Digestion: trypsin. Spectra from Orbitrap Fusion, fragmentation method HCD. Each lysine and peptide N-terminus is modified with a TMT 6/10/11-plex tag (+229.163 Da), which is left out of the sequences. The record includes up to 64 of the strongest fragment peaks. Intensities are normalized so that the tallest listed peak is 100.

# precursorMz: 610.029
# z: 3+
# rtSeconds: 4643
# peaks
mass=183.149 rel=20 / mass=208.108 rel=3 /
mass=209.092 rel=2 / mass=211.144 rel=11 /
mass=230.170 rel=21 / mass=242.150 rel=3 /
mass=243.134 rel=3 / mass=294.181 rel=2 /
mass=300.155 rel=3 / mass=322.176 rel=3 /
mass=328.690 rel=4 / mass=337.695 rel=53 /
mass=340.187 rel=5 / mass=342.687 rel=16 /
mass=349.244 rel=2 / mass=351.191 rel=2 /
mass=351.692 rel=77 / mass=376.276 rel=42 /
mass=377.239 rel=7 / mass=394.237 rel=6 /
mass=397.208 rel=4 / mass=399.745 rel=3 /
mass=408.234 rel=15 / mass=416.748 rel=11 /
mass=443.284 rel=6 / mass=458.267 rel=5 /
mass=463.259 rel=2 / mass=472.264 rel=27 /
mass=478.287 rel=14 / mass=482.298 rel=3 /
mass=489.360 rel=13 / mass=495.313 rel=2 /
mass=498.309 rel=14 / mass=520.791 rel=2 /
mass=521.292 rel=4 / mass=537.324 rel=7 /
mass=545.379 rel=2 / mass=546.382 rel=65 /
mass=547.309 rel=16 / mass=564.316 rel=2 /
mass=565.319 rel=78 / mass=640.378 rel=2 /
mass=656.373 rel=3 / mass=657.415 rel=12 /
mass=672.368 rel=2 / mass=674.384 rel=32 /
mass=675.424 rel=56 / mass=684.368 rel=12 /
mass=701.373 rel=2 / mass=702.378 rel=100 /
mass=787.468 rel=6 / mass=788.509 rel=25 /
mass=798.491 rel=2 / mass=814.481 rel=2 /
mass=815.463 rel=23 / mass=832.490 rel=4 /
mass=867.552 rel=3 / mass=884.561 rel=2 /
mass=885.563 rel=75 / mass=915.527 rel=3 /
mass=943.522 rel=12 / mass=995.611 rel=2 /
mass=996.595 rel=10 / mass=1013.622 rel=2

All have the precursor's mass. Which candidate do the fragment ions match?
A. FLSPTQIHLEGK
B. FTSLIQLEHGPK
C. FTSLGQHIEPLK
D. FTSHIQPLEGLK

The answer is FTSHIQPLEGLK, option D.

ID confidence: confident, 99%
Annotated peaks: int PL-CO (183.149); int PL (211.144); cleaved tag (230.170); int IQ (242.150); int LE (243.134); int LEG (300.155); int PLE-H2O (322.176); int PLE (340.187); b4-H2O^2 (342.687); a1 (349.244); b4^2 (351.692); y1 (376.276); b1 (377.239); int PLEG (397.208); b5^2 (408.234); y6^2 (443.284); b6-H2O^2 (463.259); b6^2 (472.264); b2 (478.287); y2 (489.360); y7-H2O^2 (498.309); b7^2 (520.791); a3 (537.324); y3 (546.382); b3-H2O (547.309); b3 (565.319); y4-H2O (657.415); a4 (674.384); y4 (675.424); b4-H2O (684.368); b4 (702.378); a5 (787.468); y5 (788.509); b5 (815.463); y6-H2O (867.552); y6 (885.563); a6 (915.527); b6 (943.522); y7-H2O (995.611); y7-NH3 (996.595); y7 (1013.622)